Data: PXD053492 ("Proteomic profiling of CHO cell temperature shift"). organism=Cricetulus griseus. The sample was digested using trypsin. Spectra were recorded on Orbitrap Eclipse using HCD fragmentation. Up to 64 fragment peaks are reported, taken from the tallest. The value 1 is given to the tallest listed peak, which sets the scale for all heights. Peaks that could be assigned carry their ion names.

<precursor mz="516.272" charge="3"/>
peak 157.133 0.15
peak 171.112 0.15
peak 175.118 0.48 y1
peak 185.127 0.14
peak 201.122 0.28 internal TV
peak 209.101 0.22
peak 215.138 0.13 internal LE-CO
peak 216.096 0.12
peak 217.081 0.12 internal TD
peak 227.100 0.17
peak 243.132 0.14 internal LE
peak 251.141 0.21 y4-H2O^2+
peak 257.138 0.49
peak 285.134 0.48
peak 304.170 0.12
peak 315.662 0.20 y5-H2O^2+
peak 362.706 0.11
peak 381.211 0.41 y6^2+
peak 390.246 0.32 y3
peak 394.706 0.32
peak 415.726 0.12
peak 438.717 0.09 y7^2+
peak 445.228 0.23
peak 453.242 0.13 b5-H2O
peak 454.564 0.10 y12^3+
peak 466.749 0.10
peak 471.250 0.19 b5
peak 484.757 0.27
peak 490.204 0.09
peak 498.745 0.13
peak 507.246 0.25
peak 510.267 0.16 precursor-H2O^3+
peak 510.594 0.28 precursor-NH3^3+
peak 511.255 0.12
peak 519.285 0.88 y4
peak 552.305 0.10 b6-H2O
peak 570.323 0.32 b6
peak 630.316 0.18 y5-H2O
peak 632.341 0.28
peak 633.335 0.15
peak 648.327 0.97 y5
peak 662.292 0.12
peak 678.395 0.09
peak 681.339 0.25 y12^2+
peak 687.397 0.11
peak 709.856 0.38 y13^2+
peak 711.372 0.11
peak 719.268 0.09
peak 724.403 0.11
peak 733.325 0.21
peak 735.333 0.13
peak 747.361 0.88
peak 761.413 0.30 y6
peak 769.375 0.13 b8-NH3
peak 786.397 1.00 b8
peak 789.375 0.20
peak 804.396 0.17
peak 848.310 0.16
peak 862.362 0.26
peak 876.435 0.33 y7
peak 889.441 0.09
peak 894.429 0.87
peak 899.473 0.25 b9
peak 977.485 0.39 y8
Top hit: KGPSTVTDLEESKR
Est. probability: 99%
Chemical formula: C64H111N19O25 | Calculated monoisotopic mass: 1545.7999 Da | Explained intensity: 53% | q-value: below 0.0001 | Neutral mass: 1545.794 Da | Residues whose order the peaks leave open: P3-T5, S12-K13